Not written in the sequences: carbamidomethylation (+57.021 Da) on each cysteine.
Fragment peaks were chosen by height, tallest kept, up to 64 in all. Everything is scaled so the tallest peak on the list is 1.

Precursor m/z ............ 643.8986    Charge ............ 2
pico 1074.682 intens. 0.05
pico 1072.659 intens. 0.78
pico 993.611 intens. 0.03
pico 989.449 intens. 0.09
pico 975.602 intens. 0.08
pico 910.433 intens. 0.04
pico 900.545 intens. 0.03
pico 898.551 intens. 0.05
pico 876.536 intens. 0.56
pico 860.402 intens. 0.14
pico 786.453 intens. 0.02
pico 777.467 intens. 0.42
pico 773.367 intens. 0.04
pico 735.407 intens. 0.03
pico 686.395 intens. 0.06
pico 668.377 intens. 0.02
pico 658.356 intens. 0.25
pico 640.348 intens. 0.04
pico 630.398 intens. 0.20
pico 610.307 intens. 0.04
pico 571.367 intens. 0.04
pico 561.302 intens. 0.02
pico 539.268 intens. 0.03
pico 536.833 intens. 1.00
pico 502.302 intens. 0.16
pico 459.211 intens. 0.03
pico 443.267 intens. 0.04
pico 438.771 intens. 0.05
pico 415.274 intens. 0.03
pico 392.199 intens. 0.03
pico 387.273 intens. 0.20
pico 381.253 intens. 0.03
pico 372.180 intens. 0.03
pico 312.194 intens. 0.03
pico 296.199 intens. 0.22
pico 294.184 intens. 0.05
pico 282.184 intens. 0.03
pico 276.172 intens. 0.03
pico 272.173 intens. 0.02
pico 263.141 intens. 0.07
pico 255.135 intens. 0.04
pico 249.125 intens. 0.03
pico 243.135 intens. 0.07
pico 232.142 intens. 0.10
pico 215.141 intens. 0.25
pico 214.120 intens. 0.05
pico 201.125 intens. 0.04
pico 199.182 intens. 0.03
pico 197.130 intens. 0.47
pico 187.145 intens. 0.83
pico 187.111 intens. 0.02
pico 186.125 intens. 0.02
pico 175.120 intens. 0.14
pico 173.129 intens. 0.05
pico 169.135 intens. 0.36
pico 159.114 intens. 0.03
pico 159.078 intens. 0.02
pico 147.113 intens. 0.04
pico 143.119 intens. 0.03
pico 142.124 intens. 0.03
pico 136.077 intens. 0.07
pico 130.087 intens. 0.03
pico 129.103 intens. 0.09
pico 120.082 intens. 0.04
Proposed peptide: TIPVVFKDVIR
Est. probability: 99%
Formula: C61H103N15O15 | Precursor mass error: +5.3 ppm | Intensity explained: 71% | Bond coverage: 8 of 10 | Measured neutral mass: 1285.783 Da
Peaks accounted for: 175.120 y1, 387.273 y3, 502.302 y4, 630.398 y5, 777.467 y6, 876.536 y7, 438.771 y7 2+, 975.602 y8, 1072.659 y9, 536.833 y9 2+, 215.141 b2, 312.194 b3, 197.130 b2-H2O, 294.184 b3-H2O, 187.145 a2, 276.172 internal FK, 296.199 internal PVV, 443.267 internal PVVF, 571.367 internal PVVFK, 686.395 internal PVVFKD, 120.082 F immonium

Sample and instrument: Species sampled: Homo sapiens. The proteins were cleaved with trypsin. Fragmentation: HCD.